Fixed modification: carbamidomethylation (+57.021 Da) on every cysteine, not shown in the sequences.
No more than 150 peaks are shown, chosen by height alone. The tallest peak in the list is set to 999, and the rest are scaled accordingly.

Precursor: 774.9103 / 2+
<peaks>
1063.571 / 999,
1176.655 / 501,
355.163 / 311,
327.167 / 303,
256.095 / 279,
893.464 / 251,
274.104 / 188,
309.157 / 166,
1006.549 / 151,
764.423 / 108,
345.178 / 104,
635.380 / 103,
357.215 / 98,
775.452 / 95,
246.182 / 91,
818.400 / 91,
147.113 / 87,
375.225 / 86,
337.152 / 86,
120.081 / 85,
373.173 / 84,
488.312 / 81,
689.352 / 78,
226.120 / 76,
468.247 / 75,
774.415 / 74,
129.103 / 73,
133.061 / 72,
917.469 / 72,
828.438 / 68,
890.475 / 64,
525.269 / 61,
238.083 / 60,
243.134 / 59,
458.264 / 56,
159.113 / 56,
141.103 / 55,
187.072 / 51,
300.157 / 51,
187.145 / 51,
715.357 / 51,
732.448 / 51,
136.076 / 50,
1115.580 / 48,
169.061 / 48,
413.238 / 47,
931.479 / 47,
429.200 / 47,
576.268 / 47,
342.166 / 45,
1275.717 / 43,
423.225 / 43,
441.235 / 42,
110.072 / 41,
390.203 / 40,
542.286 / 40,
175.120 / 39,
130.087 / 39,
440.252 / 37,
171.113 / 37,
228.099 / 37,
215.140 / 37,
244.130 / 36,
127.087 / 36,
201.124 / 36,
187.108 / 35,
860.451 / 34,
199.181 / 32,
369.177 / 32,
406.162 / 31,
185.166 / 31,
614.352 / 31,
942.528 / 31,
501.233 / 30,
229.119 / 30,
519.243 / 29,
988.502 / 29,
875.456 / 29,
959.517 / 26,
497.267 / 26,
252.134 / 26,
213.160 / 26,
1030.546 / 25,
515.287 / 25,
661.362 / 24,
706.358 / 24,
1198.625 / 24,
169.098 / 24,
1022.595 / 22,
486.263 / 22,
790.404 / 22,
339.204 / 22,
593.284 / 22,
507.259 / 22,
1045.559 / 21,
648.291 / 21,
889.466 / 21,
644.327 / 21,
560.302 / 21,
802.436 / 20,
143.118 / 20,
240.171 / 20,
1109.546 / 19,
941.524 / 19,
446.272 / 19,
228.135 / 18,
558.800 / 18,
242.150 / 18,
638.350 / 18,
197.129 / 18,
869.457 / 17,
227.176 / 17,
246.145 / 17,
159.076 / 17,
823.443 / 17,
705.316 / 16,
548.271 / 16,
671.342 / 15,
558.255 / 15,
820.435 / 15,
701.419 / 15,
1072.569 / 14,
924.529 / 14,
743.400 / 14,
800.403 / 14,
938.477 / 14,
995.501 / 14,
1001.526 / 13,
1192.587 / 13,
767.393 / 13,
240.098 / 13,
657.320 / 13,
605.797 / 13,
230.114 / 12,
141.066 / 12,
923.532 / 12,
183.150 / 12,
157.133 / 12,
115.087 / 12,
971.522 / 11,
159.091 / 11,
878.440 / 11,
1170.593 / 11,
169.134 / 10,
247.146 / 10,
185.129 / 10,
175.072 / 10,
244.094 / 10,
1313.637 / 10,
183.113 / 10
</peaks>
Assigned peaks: 120.081 imm. F; 129.103 y1-H2O+; 130.087 y1-NH3+; 143.118 int. LG-CO; 147.113 y1+; 159.076 a2+; 159.113 int. SV-CO; 169.061 b2-H2O+; 169.098 int. SV-H2O; 171.113 int. LG; 185.166 int. VL-CO; 187.072 b2+; 187.108 int. SV; 201.124 int. EV-CO; 213.160 int. VL; 215.140 int. LE-CO; 226.120 int. GSV-H2O; 229.119 int. EV; 243.134 int. LE; 244.130 int. GSV; 246.182 y2+; 256.095 b3-H2O+; 274.104 b3+; 300.157 int. GLE; 345.178 a4+; 355.163 b4-H2O+; 357.215 y3-H2O+; 373.173 b4+; 375.225 y3+; 390.203 int. EFL; 406.162 int. EEF; 413.238 int. LGLE; 429.200 int. GLEE; 458.264 a5+; 468.247 b5-H2O+; 486.263 b5+; 488.312 y4+; 519.243 int. LEEF; 525.269 b6-H2O+; 635.380 y5+; 638.350 b7-H2O+; 764.423 y6+; 767.393 b8-H2O+; 875.456 y7-H2O+; 893.464 y7+; 1006.549 y8+; 1045.559 y9-H2O+; 1063.571 y9+; 1176.655 y10+; 1275.717 y11+
Putative peptide: EGSVLGLEEFLEVK
Confidence in the match: 99%
Theoretical neutral mass: 1547.8083 Da; Mass error: -1.4 ppm; Intensity explained: 60%; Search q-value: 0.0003

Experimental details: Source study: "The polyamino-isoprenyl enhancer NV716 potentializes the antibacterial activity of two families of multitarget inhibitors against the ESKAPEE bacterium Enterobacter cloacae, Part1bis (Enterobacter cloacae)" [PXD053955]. The origin of the sample is Enterobacter cloacae. Sample details: strain: ATCC 23355; material: cell lysate; extract: streptavidin enrichment of click-labelled proteins. The peptides result from digestion with trypsin. MS instrument: Q Exactive Plus. These are deconvoluted peaks, so an ion of higher charge, the precursor included, can appear at its 1+ m/z.